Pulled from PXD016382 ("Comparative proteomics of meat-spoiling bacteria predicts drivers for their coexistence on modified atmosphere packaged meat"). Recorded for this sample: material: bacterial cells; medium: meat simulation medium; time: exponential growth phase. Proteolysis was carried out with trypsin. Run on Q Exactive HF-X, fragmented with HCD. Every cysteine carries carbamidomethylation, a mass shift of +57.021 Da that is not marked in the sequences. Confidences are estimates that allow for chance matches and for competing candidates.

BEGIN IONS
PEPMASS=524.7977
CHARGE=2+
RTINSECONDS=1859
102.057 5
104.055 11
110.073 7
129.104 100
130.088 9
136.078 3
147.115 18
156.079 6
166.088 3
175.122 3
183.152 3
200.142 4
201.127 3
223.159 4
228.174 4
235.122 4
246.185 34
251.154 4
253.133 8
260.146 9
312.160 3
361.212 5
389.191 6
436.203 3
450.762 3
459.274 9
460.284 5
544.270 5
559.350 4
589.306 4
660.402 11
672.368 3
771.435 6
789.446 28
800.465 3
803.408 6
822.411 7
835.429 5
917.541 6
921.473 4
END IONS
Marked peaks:
147.115: y1+ +K
246.185: y2+ +V
361.212: y3+ +D
460.284: y4+ +V
559.350: y5+ +V
660.402: y6+ +T
789.446: y7+ +E
917.541: y8+ +K
459.274: y8++
260.146: b2+ +MK
389.191: b3+ +E
589.306: b5+ +TV
803.408: b7+ +VD
129.104: y1-H2O+
130.088: y1-NH3+
228.174: y2-H2O+
771.435: y7-H2O+
450.762: y8-NH3++
201.127: TV internal
102.057: immonium E
104.055: immonium M
Assignment: MKETVVDVK
Posterior probability: 99%
PTMs: none; Chemical formula: C45H81N11O15S; Calculated monoisotopic mass: 1047.5634 Da; Error: +16.6 ppm; Share of listed intensity explained: 78%; Bonds covered: 8 of 8; Source protein: ABC transporter ATP-binding protein (CKN69_11400, A0A2R8A104); Location: 1-9; Species: Carnobacterium divergens; Order not shown by the fragments: none